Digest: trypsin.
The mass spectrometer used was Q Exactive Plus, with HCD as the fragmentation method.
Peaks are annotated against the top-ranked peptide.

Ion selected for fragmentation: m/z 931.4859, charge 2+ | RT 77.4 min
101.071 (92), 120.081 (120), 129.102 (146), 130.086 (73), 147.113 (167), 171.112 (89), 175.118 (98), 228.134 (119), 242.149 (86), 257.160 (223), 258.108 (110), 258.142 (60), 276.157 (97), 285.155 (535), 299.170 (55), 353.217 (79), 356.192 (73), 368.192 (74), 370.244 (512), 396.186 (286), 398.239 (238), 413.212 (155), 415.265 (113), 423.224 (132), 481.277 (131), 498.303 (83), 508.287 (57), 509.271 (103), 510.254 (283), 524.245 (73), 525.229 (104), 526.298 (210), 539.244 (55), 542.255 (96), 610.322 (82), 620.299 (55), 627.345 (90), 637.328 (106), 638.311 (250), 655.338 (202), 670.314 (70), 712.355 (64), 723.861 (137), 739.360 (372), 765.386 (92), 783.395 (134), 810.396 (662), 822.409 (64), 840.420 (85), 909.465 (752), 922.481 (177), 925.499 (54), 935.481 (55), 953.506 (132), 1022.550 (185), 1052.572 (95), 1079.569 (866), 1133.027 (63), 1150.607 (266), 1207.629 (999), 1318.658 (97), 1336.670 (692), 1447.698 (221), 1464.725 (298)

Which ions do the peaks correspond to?
y1 +K (147.113) | y2 +E (276.157) | y3 +F (423.224) | y4 +S (510.254) | y5 +Q (638.311) | y6 +T (739.360) | y7 +A (810.396) | y8 +V (909.465) | y9 +I (1022.550) | y10 +G (1079.569) | y11 +A (1150.607) | y12 +G (1207.629) | y13 +E (1336.670) | y14 +Q (1464.725) | b2 +LG (171.112) | b3 +G (228.134) | b4 +G (285.155) | b5 +L (398.239) | b6 +Q (526.298) | b7 +E (655.338) | b8 +G (712.355) | b9 +A (783.395) | b10 +G (840.420) | b11 +I (953.506) | b12 +V (1052.572) | y1-H2O (129.102) | y1-NH3 (130.086) | y2-H2O (258.142) | y5-H2O (620.299) | y13-H2O (1318.658) | y14-NH3 (1447.698) | y14-H2O²⁺ (723.861) | b6-H2O (508.287) | b6-NH3 (509.271) | b7-H2O (637.328) | b9-H2O (765.386) | b10-H2O (822.409) | a4 (257.160) | a5 (370.244) | a6 (498.303) | a7 (627.345) | prec-H2O²⁺ (922.481) | int(LQ) (242.149) | int(QE) (258.108) | int(GLQ) (299.170) | int(GGLQ) (356.192) | immonium Q (101.071) | immonium F (120.081)

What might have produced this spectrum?
#1 LGGGLQEGAGIVATQSFEK	almost certain

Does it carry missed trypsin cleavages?
None were missed.

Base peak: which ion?
That peak, m/z 1207.629, is y12: the last 12 residues (GAGIVATQSFEK), charge 1+.

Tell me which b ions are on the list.
b2, b3, b4, b5, b6, b7, b8, b9, b10, b11 and b12.